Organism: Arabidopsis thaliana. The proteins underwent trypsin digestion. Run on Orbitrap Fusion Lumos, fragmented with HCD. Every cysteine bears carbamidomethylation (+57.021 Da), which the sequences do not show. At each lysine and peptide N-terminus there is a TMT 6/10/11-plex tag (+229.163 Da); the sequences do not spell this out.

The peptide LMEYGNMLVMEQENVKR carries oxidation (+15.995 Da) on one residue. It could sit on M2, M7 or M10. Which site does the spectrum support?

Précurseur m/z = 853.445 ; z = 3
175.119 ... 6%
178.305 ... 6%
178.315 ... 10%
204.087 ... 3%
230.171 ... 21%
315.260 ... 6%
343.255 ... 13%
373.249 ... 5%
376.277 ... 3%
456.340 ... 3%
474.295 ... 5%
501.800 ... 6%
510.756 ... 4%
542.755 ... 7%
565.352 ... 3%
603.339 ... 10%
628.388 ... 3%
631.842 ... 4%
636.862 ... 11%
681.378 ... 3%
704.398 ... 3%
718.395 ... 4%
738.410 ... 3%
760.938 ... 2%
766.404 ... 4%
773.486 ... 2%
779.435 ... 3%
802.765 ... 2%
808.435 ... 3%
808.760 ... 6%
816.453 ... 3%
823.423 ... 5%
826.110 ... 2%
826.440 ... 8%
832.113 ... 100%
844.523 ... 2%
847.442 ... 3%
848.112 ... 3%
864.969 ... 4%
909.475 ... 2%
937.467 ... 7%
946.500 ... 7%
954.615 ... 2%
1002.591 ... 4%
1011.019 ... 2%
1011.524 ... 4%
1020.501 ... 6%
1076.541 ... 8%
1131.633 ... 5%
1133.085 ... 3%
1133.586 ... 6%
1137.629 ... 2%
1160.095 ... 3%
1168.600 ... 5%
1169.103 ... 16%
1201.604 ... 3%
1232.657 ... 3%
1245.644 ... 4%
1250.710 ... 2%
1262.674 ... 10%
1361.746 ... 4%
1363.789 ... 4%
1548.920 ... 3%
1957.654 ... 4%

The modification is located at M7, i.e. LMEYGNM[+15.9949]LVMEQENVKR. Putting the modification on M7 matches y8 2+ at 631.842, y8 at 1262.674 and y9 at 1361.746; putting it on M10 does not. Compatible with b3 at 603.339, b5 at 823.423 and b6 at 937.467: M7. Not compatible: M2.

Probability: 99%
Annotated peaks: y1 = 175.119; y4 2+ = 373.249; y6 = 1002.591; y6 2+ = 501.800; y7 = 1131.633; y8 = 1262.674; y8 2+ = 631.842; y9 = 1361.746; y9 2+ = 681.378; b1 = 343.255; b2 = 474.295; b3 = 603.339; b4 = 766.404; b5 = 823.423; b6 = 937.467; y8-NH3 = 1245.644; b7-CH4SO = 1020.501; b8-CH4SO = 1133.586; b9-CH4SO = 1232.657; a1 = 315.260; a4 = 738.410; a6 = 909.475; p-CH4SO 3+ = 832.113; p-H2O 3+ = 847.442; whole tag = 230.171